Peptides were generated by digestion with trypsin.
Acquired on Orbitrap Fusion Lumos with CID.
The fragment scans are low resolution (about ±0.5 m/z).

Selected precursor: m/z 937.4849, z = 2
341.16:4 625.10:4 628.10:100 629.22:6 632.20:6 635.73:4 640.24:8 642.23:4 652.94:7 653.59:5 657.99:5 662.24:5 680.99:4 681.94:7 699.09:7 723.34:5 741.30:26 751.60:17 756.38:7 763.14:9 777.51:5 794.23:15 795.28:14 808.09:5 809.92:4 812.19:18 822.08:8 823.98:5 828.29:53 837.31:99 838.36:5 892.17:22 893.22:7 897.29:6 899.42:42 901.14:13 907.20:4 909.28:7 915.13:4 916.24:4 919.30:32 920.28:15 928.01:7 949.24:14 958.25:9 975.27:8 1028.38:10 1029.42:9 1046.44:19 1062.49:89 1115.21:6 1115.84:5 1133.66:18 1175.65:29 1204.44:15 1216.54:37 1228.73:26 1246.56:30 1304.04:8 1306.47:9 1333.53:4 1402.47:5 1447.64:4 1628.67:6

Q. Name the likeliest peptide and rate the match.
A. LSPENSAIYASLPEGVAR, 99%

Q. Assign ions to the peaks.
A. 628.10 b6 or y6; 699.09 b7; 723.34 y7-H2O; 741.30 y7; 794.23 b8-H2O; 812.19 b8; 828.29 y8; 837.31 y16(2+); 899.42 y9; 958.25 b9-NH3; 975.27 b9; 1028.38 b10-H2O; 1046.44 b10; 1062.49 y10; 1133.66 b11; 1175.65 y11; 1246.56 y12 or b12; 1333.53 y13; 1447.64 y14; 1628.67 b16

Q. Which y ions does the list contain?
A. y7, y8, y9, y10, y11, y13, y14 and y16.

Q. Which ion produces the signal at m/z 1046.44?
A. m/z 1046.44 corresponds to b10, i.e. the first 10 residues (LSPENSAIYA), charge 1+.

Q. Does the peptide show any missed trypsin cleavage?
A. No site was missed.